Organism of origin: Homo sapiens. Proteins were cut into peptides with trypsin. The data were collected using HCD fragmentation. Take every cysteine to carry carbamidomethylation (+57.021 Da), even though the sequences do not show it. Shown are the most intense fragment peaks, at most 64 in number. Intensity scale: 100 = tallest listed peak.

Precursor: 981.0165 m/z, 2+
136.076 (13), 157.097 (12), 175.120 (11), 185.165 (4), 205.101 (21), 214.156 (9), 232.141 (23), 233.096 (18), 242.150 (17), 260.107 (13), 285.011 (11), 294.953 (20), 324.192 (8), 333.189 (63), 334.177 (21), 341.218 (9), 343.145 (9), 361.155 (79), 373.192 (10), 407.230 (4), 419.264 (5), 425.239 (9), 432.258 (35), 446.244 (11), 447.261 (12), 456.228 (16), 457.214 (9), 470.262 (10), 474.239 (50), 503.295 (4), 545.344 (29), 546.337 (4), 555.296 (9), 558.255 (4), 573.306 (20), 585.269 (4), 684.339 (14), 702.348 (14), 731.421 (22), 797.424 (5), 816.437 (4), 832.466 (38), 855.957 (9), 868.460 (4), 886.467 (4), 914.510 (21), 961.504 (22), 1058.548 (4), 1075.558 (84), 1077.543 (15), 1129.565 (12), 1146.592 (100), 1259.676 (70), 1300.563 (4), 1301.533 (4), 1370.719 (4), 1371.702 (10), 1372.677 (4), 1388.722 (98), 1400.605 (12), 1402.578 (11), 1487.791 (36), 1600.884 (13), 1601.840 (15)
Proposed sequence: TMQLVELANETWLVTGR, 0.99
Chemical formula: C86H141N23O27S
Calculated mass: 1960.0088 Da
Precursor mass error: +4.9 ppm
Share of listed intensity explained: 82%
Assigned peaks:
mz,ion
175.120,y1+
205.101,a2+
214.156,internal QL-CO
232.141,y2+
233.096,b2+
242.150,internal QL
260.107,internal MQ
333.189,y3+
341.218,internal QLV
343.145,b3-H2O+
361.155,b3+
373.192,internal MQL
432.258,y4+
446.244,a4+
456.228,b4-H2O+
457.214,b4-NH3+
470.262,internal QLVE
474.239,b4+
545.344,y5+
555.296,b5-H2O+
573.306,b5+
684.339,b6-H2O+
702.348,b6+
731.421,y6+
797.424,b7-H2O+
832.466,y7+
855.957,y15-H2O++
868.460,b8-H2O+
886.467,b8+
961.504,y8+
1075.558,y9+
1129.565,b10+
1146.592,y10+
1259.676,y11+
1370.719,y12-H2O+
1371.702,y12-NH3+
1388.722,y12+
1487.791,y13+
1600.884,y14+